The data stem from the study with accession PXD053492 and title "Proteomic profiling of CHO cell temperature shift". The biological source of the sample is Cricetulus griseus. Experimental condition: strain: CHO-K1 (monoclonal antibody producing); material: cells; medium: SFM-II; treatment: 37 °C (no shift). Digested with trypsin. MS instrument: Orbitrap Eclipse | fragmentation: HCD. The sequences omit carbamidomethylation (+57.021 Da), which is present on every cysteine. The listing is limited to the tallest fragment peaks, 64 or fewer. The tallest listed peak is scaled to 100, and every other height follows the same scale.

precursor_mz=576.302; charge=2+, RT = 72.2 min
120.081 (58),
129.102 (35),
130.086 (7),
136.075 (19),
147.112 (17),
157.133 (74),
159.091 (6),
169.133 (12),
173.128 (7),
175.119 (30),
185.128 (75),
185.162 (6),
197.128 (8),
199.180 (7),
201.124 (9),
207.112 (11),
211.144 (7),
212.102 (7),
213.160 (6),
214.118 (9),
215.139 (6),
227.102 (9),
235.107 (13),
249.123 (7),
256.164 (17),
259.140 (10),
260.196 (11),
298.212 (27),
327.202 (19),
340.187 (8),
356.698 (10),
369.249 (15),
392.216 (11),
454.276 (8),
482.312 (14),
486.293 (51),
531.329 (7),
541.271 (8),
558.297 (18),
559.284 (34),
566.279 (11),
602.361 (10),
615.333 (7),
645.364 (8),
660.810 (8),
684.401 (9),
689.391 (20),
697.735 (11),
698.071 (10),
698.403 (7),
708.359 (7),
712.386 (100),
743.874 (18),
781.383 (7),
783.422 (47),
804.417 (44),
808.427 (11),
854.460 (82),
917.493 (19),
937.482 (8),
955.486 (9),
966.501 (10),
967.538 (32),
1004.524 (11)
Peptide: FSIDSATGVVR - firm, 99%
Modifications: none | Monoisotopic mass: 1150.5982 Da | Explained intensity: 18% | Bond coverage: 7 of 10 | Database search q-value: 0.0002 | Observed mass: 1150.589 Da | Stretches of unproven order: T7-V10
Peaks accounted for: [(175.119, "y1"), (531.329, "y5"), (602.361, "y6"), (689.391, "y7"), (804.417, "y8"), (917.493, "y9"), (1004.524, "y10"), (235.107, "b2"), (207.112, "a2"), (120.081, "Imm-F")]
Likely co-fragmented peptide: ALIAAPEPELK, charge 2, m/z 576.34; its peaks: y1 147.112, b2 185.128, y2 260.196, b3 298.212, b4 369.249, y4 486.293, y5 615.333, y6 712.386, y7 783.422, y8 854.460, y9 967.538